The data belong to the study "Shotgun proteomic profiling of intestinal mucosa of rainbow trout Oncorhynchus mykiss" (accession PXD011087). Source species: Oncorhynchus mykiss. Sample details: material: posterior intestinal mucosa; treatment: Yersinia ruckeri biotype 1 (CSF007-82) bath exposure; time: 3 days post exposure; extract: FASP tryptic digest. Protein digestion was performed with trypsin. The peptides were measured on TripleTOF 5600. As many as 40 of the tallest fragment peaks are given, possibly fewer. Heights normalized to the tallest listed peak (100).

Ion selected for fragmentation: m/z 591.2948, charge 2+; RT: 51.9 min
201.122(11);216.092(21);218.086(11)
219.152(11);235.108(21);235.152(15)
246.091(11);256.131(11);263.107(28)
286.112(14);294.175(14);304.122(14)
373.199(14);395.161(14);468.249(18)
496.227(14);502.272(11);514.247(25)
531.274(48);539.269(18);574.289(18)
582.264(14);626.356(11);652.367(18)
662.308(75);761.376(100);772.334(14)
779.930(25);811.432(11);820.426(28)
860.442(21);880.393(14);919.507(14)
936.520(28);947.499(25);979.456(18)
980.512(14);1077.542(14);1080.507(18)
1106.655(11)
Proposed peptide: FSSVVMPQMR 99%
Backbone bonds with an ion: 5 of 9; Order taken from the database: F1-S2, P7-R10
Labelled peaks: 235.108 = b2, 502.272 = b5-H2O, 514.247 = y4-NH3, 531.274 = y4, 662.308 = y5, 761.376 = y6, 860.442 = y7, 947.499 = y8